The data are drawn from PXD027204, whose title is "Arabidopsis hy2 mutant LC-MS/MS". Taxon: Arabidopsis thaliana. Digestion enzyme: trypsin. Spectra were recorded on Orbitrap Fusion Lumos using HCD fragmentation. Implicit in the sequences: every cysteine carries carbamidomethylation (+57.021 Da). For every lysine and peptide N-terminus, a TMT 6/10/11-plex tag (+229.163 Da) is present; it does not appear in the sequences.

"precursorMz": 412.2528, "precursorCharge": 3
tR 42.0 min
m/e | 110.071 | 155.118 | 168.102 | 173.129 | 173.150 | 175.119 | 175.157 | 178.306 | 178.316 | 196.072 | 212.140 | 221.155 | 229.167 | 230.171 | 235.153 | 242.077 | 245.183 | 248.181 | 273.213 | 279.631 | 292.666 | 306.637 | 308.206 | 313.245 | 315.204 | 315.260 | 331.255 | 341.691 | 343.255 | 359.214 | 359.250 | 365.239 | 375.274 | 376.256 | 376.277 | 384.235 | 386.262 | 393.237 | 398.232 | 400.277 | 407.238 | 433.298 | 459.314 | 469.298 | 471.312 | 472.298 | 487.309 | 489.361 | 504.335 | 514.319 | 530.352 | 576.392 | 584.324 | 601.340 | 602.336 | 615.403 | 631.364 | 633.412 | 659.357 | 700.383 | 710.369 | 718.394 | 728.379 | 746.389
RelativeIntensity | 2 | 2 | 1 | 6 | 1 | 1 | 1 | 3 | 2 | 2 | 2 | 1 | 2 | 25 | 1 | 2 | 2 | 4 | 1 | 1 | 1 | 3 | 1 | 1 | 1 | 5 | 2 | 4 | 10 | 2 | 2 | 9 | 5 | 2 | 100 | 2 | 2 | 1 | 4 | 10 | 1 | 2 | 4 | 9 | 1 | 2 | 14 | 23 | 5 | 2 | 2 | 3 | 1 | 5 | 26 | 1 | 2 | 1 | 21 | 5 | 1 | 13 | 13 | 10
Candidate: LGSDGSLK
Estimated confidence: very high, 99%
Close rivals: n/a
Modified residues: only the fixed ones | Calculated monoisotopic mass: 1233.7334 Da | Mass error: +2.5 ppm | Intensity explained: 75% | Bond coverage: 7 of 7 | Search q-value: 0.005 | Neutral mass: 1233.737 Da
Fragment assignments:
376.277  y1 +K
489.361  y2 +L
245.183  y2(2+)
576.392  y3 +S
633.412  y4 +G
343.255  b1 +L
400.277  b2 +G
487.309  b3 +S
602.336  b4 +D
659.357  b5 +G
746.389  b6 +S
359.250  y1-17
615.403  y4-18
308.206  y4-18(2+)
469.298  b3-18
584.324  b4-18
728.379  b6-18
315.260  a1
459.314  a3
631.364  a5
718.394  a6
230.171  cleaved tag